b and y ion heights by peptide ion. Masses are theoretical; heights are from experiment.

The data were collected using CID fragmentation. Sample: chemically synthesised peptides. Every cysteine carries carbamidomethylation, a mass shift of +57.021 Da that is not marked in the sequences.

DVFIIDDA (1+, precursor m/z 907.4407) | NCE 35
362.17,"0.240" = b3;
433.19,"0.060" = y4;
475.26,"0.590" = b4;
546.28,"0.090" = y5;
588.34,"0.550" = b5;
693.35,"0.250" = y6;
703.37,"0.270" = b6;
818.39,"1.000" = b7

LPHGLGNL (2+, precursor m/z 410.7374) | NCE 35
132.10,"0.247" = y1;
211.14,"0.078" = b2;
246.14,"0.091" = y2;
288.17,"0.026" = b6(2+);
303.17,"0.143" = y3;
345.19,"0.610" = b7(2+);
348.20,"0.182" = b3;
354.20,"0.377" = y7(2+);
405.22,"0.039" = b4;
416.25,"0.039" = y4;
473.27,"0.130" = y5;
518.31,"0.325" = b5;
575.33,"0.260" = b6;
610.33,"0.117" = y6;
689.37,"1.000" = b7;
707.38,"0.390" = y7

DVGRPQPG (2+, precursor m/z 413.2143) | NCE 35
173.09,"0.410" = y2;
215.10,"0.350" = b2;
272.12,"0.030" = b3;
277.66,"0.060" = y5(2+);
306.17,"0.230" = y6(2+);
327.17,"0.030" = b6(2+);
355.70,"0.030" = y7(2+);
375.70,"0.090" = b7(2+);
398.20,"0.250" = y4;
428.23,"0.200" = b4;
525.28,"0.020" = b5;
554.30,"0.050" = y5;
611.33,"1.000" = y6;
653.34,"0.700" = b6

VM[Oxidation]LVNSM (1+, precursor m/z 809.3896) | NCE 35
247.11,"0.160" = b2;
351.13,"0.050" = y3;
360.20,"0.670" = b3;
450.20,"0.050" = y4;
459.26,"1.000" = b4;
563.29,"0.400" = y5;
573.31,"0.640" = b5;
660.34,"0.730" = b6;
710.32,"0.050" = y6

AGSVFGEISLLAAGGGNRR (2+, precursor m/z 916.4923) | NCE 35
315.17,"0.011" = b4;
331.22,"0.032" = y2;
436.25,"0.032" = y9(2+);
445.26,"0.032" = y3;
462.23,"0.074" = b5;
492.79,"0.032" = y10(2+);
502.28,"0.138" = y4;
519.26,"0.064" = b6;
536.30,"0.128" = y11(2+);
559.31,"0.085" = y5;
592.85,"1.000" = y12(2+);
616.33,"0.117" = y6;
648.30,"0.096" = b7;
657.37,"0.160" = y13(2+);
685.88,"0.149" = y14(2+);
687.36,"0.149" = y7;
758.40,"0.255" = y8;
759.41,"0.372" = y15(2+);
761.38,"0.149" = b8;
808.95,"0.309" = y16(2+);
829.44,"0.202" = b18(2+);
848.41,"0.117" = b9;
852.46,"0.627" = y17(2+);
871.49,"0.319" = y9;
880.97,"0.213" = y18(2+);
961.50,"0.117" = b10;
984.57,"0.128" = y10;
1071.60,"0.245" = y11;
1074.58,"0.096" = b11;
1145.62,"0.106" = b12;
1184.69,"0.138" = y12;
1216.66,"0.064" = b13;
1273.68,"0.043" = b14;
1313.73,"0.053" = y13;
1330.70,"0.021" = b15;
1370.75,"0.128" = y14;
1501.76,"0.074" = b17;
1517.82,"0.032" = y15;
1657.87,"0.298" = b18;
1703.92,"0.021" = y17

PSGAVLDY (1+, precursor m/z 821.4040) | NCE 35
242.11,"0.020" = b3;
297.11,"0.030" = y2;
313.15,"0.150" = b4;
410.19,"0.050" = y3;
412.22,"0.310" = b5;
509.26,"0.130" = y4;
525.30,"0.370" = b6;
580.30,"0.020" = y5;
637.32,"0.040" = y6;
640.33,"1.000" = b7

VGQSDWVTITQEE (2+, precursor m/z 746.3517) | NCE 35
277.10,"0.060" = y2;
405.16,"0.050" = y3;
487.21,"0.040" = b5;
506.21,"0.790" = y4;
619.29,"0.140" = y5;
673.29,"0.190" = b6;
720.34,"0.610" = y6;
772.36,"0.480" = b7;
819.41,"0.120" = y7;
873.41,"0.120" = b8;
986.49,"1.000" = b9;
1005.49,"0.040" = y8;
1087.54,"0.080" = b10;
1120.52,"0.010" = y9;
1215.60,"0.090" = b11;
1344.64,"0.030" = b12

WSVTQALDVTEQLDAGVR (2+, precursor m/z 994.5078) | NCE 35
331.21,"0.070" = y3;
402.25,"0.290" = y4;
474.23,"0.030" = b4;
517.27,"0.240" = y5;
602.29,"0.060" = b5;
630.36,"0.270" = y6;
658.35,"0.010" = y12(2+);
673.33,"0.070" = b6;
757.89,"0.030" = y14(2+);
758.42,"0.380" = y7;
786.41,"0.150" = b7;
808.42,"0.080" = y15(2+);
857.95,"0.040" = y16(2+);
887.46,"0.490" = y8;
901.44,"0.190" = b8;
988.51,"0.340" = y9;
1000.51,"0.040" = b9;
1087.57,"0.420" = y10;
1101.56,"0.080" = b10;
1202.60,"1.000" = y11;
1230.60,"0.070" = b11;
1315.69,"0.580" = y12;
1358.66,"0.120" = b12;
1386.72,"0.540" = y13;
1471.74,"0.130" = b13;
1514.78,"0.160" = y14;
1586.77,"0.170" = b14;
1615.83,"0.150" = y15;
1657.81,"0.090" = b15;
1714.83,"0.020" = b16;
1813.90,"0.110" = b17